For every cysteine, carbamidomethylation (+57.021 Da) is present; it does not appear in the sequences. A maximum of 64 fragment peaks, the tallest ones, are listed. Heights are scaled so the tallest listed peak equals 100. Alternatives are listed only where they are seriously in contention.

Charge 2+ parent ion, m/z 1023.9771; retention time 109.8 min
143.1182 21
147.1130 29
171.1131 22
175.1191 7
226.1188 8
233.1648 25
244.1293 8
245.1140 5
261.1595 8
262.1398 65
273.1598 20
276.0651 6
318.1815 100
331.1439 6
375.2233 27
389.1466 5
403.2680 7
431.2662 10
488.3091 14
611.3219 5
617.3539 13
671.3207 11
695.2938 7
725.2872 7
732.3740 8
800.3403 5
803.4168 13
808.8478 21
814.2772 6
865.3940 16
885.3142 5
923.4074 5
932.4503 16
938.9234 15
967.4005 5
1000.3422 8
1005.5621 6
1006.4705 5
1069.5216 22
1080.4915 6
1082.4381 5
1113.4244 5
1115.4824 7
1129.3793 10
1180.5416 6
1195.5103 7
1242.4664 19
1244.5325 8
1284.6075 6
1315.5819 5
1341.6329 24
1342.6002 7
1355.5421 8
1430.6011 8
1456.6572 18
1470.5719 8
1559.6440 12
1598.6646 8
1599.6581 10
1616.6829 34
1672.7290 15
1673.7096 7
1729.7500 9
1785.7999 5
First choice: GIFICDGSQHEADELIDK - 0.99
Modifications: only the fixed ones; Monoisotopic mass: 2045.9364 Da; Bonds covered: 15 of 17; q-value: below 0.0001; Source protein: Phosphoenolpyruvate carboxykinase [GTP] (pck-2, O02286); Position in protein: 72-89; Taxon: Caenorhabditis elegans; Residues the ladder does not order: G1-I2, S8-Q9
Ions assigned: a2 143.1182, y1 147.1130, b2 171.1131, int. IF-CO 233.1648, y2-H2O 244.1293, y2-NH3 245.1140, int. IF 261.1595, y2 262.1398, int. CD 276.0651, b3 318.1815, y3 375.2233, int. ICD 389.1466, a4 403.2680, b4 431.2662, y4 488.3091, y5 617.3539, y12^2 671.3207, y6 732.3740, y14-NH3^2 800.3403, y7 803.4168, y14^2 808.8478, y15^2 865.3940, y8 932.4503, y16^2 938.9234, y9 1069.5216, b10 1115.4824, y10-NH3 1180.5416, b11 1244.5325, y11 1284.6075, b12 1315.5819, y12 1341.6329, b13 1430.6011, y13 1456.6572, b14 1559.6440, y14-H2O 1598.6646, y14-NH3 1599.6581, y14 1616.6829, b15 1672.7290, y15 1729.7500, b16 1785.7999

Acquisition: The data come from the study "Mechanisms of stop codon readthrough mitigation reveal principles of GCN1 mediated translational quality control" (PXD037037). The study covers Caenorhabditis elegans and Homo sapiens. The protease here was trypsin. The fragmentation method was HCD, and the measurements were made on Q Exactive HF.